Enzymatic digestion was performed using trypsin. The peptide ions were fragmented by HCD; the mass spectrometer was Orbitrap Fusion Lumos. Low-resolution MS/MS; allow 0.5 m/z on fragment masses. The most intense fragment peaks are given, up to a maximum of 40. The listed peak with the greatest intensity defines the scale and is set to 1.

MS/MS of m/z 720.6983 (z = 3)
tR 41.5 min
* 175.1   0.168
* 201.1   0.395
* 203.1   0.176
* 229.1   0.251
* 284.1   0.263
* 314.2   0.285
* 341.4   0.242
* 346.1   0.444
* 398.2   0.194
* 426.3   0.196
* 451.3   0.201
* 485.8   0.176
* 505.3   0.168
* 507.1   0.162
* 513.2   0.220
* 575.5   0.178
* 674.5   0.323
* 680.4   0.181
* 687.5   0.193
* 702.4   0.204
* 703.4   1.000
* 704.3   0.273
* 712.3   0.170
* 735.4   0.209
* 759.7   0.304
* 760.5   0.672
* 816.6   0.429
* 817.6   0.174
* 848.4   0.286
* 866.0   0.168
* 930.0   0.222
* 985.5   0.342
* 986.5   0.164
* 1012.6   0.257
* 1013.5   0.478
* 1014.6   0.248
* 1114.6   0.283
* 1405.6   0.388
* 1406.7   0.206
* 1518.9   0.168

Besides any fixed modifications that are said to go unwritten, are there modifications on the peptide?
No, nothing to report.

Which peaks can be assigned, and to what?
a2 = 175.1; b2 = 203.1; y2-NH3 = 229.1; b3-H2O = 284.1; y14+++ = 507.1; y12++ = 674.5; y13++ = 703.4; y7 = 735.4; y14++ = 759.7; y15++ = 816.6; y8 = 848.4; y16++ = 866.0; y18++ = 930.0; y9 = 985.5; y9 iso1 = 986.5; y10 = 1114.6; y13 = 1405.6; y13 iso1 = 1406.7; y14 = 1518.9

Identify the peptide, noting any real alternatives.
DSVGAVILGAYEHISEGDTVK
Confidence: high, 99%

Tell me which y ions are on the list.
y7, y8, y9, y10, y12, y13, y14, y15, y16 and y18.